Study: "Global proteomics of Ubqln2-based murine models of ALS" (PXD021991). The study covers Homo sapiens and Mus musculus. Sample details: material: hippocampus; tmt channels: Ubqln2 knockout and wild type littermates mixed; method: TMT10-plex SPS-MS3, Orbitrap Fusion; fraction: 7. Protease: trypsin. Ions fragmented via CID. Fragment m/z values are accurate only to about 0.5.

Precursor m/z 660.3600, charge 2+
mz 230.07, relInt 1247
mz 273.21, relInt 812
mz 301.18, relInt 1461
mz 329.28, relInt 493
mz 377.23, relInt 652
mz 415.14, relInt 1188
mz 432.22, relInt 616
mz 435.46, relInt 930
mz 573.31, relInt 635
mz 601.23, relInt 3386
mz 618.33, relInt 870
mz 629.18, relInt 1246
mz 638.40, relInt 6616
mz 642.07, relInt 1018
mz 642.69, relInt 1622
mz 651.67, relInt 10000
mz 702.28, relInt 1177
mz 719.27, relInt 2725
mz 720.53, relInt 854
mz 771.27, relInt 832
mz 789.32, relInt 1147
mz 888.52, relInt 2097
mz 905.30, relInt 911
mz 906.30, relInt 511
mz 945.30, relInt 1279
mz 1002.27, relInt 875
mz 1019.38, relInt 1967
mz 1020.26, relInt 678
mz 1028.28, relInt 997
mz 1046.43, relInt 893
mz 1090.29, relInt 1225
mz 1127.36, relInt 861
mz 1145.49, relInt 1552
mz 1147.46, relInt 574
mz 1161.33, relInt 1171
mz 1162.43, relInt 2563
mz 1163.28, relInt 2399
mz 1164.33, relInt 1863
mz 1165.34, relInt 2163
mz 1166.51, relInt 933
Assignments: [(432.22, "y4"), (618.33, "y6 +SV"), (719.27, "y7 +T"), (905.30, "y9 +GE"), (1019.38, "y10 +N"), (301.18, "b1 +[TMT6plex]-A"), (415.14, "b2 +N"), (601.23, "b4 +GE"), (702.28, "b5 +T"), (789.32, "b6 +S"), (945.30, "b8 +VG"), (1046.43, "b9 +T"), (1145.49, "b10 +V"), (771.27, "b6-H2O"), (273.21, "a1"), (573.31, "a4"), (651.67, "parent-H2O++"), (906.30, "y9 M+1"), (1020.26, "y10 M+1")]
Best hit: [TMT6plex]-ANGETSVGTVR
P(correct): 99%
Molecular formula: C51[13C]4H95N16[15N]O20
Precursor error: +0.8 ppm
Cleavages seen: 9 of 10
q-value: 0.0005
Precursor neutral mass: 1318.705 Da